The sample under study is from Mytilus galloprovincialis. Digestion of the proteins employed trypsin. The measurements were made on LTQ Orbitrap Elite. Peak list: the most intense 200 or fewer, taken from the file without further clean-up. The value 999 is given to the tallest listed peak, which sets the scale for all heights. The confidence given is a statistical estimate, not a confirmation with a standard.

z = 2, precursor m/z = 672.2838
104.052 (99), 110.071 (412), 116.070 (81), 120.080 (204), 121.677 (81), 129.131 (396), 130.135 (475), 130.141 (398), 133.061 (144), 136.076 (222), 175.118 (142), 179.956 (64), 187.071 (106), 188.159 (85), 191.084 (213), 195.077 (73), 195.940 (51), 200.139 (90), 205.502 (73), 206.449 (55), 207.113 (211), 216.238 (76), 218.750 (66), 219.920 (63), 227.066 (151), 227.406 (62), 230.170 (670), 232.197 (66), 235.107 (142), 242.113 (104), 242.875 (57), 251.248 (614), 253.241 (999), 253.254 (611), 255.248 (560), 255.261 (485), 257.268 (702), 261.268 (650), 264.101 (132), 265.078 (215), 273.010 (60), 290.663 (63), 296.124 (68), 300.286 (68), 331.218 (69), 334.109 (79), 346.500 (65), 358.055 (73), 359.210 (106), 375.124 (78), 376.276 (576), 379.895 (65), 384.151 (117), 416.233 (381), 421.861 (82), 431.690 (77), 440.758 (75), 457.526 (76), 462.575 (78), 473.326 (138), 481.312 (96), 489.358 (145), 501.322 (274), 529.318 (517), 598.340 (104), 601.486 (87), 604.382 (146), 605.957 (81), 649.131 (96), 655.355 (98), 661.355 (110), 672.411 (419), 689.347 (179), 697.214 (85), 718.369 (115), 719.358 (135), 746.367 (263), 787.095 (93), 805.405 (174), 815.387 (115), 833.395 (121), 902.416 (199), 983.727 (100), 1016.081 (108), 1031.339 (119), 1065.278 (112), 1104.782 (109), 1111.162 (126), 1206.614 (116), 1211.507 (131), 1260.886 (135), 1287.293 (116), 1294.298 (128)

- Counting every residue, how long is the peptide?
  It contains 10 residues.

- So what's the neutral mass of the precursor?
  It is 1342.553 Da, since (m/z − 1.00728) × 2 gives that value.

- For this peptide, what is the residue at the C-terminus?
  Asparagine (N).

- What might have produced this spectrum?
  [TMT6plex]-EGIC[Carbamidomethyl]GSC[Carbamidomethyl]SMN
Confidence: 99%

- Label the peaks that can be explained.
  Imm-M = 104.052 | reporter ion = 129.131 | reporter ion = 130.135 | reporter ion = 130.141 | y1 = 133.061 | intact tag = 230.170 | y2 = 264.101 | a1 = 331.218 | y3-NH3 = 334.109 | b1 = 359.210 | b2 = 416.233 | a3 = 501.322 | b3 = 529.318 | a4 = 661.355 | b4 = 689.347 | a5 = 718.369 | b5 = 746.367 | a6 = 805.405 | b6-H2O = 815.387 | b6 = 833.395 | b9 = 1211.507